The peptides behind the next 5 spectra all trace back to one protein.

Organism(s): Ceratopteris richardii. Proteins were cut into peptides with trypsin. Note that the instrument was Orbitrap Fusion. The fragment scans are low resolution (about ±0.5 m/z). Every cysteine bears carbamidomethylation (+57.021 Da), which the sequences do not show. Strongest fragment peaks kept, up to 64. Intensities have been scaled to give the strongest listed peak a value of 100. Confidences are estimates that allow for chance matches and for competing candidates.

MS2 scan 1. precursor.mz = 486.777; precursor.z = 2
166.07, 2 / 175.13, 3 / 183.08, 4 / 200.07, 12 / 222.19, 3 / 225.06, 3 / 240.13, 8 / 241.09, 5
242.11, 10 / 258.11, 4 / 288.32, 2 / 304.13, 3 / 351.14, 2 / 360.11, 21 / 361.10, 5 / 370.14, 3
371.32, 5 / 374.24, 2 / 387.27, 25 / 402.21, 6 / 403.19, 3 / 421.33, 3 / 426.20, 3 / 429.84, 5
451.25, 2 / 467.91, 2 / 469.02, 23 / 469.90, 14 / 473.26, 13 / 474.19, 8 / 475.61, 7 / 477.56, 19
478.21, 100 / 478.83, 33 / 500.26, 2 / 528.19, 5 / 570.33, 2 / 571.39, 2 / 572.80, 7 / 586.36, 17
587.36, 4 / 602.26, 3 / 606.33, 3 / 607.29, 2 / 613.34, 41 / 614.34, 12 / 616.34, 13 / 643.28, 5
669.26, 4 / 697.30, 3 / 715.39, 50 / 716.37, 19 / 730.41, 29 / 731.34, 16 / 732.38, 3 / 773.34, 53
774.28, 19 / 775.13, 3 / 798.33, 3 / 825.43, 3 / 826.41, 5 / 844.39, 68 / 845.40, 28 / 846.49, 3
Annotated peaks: 175.13 (y1); 288.32 (y2); 402.21 (y3); 473.26 (y4); 586.36 (y5); 715.39 (y6); 844.39 (y7); 258.11 (b2); 387.27 (b3); 500.26 (b4); 571.39 (b5); 798.33 (b7); 697.30 (y6-H2O); 826.41 (y7-H2O); 240.13 (b2-H2O); 370.14 (b3-NH3); 478.21 (prec-H2O^2+); 587.36 (y5 isotope); 716.37 (y6 isotope); 845.40 (y7 isotope)
Best hit: KEELANLR (prob. 99%)

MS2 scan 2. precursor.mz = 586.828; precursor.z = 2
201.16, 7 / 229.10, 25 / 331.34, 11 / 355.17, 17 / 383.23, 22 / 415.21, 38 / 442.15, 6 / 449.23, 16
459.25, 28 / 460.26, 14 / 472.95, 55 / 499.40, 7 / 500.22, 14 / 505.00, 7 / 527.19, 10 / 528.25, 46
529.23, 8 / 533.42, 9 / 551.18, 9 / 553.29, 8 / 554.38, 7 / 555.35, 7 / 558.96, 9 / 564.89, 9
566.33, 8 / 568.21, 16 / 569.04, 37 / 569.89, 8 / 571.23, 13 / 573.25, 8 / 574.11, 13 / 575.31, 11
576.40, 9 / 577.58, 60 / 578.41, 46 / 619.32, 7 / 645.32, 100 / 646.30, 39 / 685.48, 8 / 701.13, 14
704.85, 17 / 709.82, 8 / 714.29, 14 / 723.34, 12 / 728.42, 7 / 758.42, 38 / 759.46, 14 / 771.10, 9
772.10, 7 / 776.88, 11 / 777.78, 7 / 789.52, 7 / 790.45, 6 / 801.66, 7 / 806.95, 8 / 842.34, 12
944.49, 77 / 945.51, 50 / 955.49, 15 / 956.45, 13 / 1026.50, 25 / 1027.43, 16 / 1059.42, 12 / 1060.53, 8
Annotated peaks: 331.34 (y3); 459.25 (y4); 645.32 (y5); 758.42 (y6); 944.49 (y7); 472.95 (y7^2+); 1059.42 (y8); 229.10 (b2); 415.21 (b3); 528.25 (b4); 714.29 (b5); 842.34 (b6); 955.49 (b7); 1026.50 (b8); 442.15 (y4-NH3); 500.22 (a4); 577.58 (prec-H2O^2+); 529.23 (b4 isotope); 646.30 (y5 isotope); 759.46 (y6 isotope); 945.51 (y7 isotope); 1027.43 (b8 isotope); 1060.53 (y8 isotope)
Best hit: IDWLWQLAK (prob. 99%)

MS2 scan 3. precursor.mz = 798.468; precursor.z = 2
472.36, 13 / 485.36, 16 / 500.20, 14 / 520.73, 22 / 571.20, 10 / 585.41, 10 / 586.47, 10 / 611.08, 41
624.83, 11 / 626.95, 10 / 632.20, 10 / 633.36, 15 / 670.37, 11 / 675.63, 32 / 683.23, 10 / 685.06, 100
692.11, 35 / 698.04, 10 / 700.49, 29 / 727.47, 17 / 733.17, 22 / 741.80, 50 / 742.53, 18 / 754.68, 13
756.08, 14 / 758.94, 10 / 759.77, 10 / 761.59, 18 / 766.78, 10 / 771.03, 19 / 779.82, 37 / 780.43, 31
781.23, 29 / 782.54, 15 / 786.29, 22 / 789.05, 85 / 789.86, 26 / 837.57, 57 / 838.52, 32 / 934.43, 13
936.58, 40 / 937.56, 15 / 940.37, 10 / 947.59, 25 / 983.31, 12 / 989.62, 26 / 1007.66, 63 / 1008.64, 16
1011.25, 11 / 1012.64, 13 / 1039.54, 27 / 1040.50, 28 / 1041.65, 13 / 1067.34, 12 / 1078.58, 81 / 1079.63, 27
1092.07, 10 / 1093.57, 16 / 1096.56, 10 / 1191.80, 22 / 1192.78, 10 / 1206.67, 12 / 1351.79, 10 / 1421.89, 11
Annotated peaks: 472.36 (y4); 585.41 (y5); 700.49 (y6); 837.57 (y7); 936.58 (y8); 1007.66 (y9); 1078.58 (y10); 1191.80 (y11); 675.63 (y13^2+); 1421.89 (b14); 989.62 (y9-H2O); 789.05 (prec-H2O^2+); 838.52 (y7 isotope); 937.56 (y8 isotope); 1008.64 (y9 isotope); 1079.63 (y10 isotope); 1192.78 (y11 isotope)
Best hit: FVASIAAVHDIILAR (prob. 99%)

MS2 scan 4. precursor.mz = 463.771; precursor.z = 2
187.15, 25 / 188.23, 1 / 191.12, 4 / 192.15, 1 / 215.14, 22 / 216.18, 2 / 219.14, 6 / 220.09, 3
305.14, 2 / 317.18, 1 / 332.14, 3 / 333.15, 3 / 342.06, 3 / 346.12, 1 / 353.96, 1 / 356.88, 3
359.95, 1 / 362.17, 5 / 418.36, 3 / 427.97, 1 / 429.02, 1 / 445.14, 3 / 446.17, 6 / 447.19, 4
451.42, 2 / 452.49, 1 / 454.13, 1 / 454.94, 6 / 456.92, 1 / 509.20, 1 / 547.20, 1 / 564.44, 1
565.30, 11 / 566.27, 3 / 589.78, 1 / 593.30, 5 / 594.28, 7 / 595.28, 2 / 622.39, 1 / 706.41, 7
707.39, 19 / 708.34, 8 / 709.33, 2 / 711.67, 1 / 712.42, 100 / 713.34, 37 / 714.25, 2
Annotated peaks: 418.36 (y4); 565.30 (y5); 712.42 (y6); 356.88 (y6^2+); 215.14 (b2); 362.17 (b3); 187.15 (a2 or y2-NH3); 454.94 (prec-H2O^2+); 566.27 (y5 isotope); 713.34 (y6 isotope)
Best hit: TLFFLTGK (prob. 98%)

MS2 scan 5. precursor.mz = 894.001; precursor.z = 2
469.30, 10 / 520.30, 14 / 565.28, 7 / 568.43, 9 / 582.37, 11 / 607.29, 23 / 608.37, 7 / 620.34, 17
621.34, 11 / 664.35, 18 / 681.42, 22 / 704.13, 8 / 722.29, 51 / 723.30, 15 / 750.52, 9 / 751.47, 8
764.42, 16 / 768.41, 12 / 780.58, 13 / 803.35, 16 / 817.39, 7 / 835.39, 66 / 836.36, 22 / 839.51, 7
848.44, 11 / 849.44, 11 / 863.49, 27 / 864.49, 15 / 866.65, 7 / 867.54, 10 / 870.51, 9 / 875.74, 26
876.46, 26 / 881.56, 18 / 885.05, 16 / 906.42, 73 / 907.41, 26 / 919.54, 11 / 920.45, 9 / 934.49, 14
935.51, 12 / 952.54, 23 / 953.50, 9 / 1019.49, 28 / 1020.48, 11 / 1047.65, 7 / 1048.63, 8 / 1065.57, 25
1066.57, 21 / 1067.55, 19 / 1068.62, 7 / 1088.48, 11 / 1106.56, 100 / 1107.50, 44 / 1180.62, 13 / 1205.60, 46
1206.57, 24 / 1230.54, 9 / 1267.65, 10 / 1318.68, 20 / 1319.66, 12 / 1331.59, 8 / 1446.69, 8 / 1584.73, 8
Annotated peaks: 520.30 (y6); 607.29 (y7); 722.29 (y8); 835.39 (y9); 906.42 (y10); 1019.49 (y11); 1106.56 (y12); 1205.60 (y13); 1318.68 (y14); 1446.69 (y15); 780.58 (y16^2+); 469.30 (b4); 582.37 (b5); 681.42 (b6); 768.41 (b7); 881.56 (b8); 952.54 (b9); 1065.57 (b10); 1180.62 (b11); 1267.65 (b12); 817.39 (y9-H2O); 1088.48 (y12-H2O); 565.28 (b5-NH3); 664.35 (b6-NH3); 863.49 (b8-H2O); 934.49 (b9-H2O); 1047.65 (b10-H2O); 1048.63 (b10-NH3); 885.05 (prec-H2O^2+); 608.37 (y7 isotope); 723.30 (y8 isotope); 836.36 (y9 isotope); 907.41 (y10 isotope); 953.50 (b9 isotope); 1020.48 (y11 isotope); 1066.57 (b10 isotope); 1107.50 (y12 isotope); 1206.57 (y13 isotope); 1319.66 (y14 isotope)
Best hit: INLQLVSLALDSGTGTGK (prob. 99%)

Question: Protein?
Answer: Lipoxygenase (KP509_07G087700, A0A8T2UK21).

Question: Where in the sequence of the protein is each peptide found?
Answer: INLQLVSLALDSGTGTGK (34-51), KEELANLR (164-171), TLFFLTGK (417-424), IDWLWQLAK (460-468), FVASIAAVHDIILAR (770-784).

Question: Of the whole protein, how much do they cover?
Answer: Coverage = 58/822 residues = 7%.